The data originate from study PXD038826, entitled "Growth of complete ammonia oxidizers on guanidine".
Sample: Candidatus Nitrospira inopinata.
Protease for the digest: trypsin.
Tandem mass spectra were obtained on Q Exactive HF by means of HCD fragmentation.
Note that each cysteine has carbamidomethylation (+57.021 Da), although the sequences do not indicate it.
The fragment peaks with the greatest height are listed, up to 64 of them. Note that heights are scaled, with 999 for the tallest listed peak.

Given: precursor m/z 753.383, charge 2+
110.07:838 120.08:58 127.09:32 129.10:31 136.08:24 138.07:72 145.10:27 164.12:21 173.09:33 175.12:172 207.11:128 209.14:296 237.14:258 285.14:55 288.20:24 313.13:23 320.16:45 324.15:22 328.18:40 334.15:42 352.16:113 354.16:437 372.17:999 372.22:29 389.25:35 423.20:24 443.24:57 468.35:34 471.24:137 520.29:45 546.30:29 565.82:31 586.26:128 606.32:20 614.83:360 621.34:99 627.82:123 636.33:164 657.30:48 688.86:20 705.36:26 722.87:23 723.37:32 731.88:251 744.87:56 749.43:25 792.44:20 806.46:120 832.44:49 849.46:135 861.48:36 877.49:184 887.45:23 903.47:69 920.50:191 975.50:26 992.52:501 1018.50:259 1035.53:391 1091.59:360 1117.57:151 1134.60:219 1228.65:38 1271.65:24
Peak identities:
110.07 immonium H
120.08 immonium F
175.12 y1
207.11 a2
209.14 HV-28 internal
237.14 HV internal
285.14 FH internal
288.20 y2
352.16 HVD internal
354.16 b3-18
372.17 b3
372.22 y3-17
389.25 y3
423.20 HVDA internal
443.24 a4
471.24 b4
520.29 y4
586.26 b5
621.34 y5
627.82 y11-17^2
636.33 y11^2
657.30 b6
744.87 precursor-17^2
792.44 y6
832.44 y7-17
849.46 y7
903.47 y8-17
920.50 y8
1018.50 y9-17
1035.53 y9
1117.57 y10-17
1134.60 y10
1271.65 y11
ID: SFHVDAGK(carb)TMTLR
Certainty: 80%
Could also be: something else (confidence 20%)
Observed mass: 1504.751 Da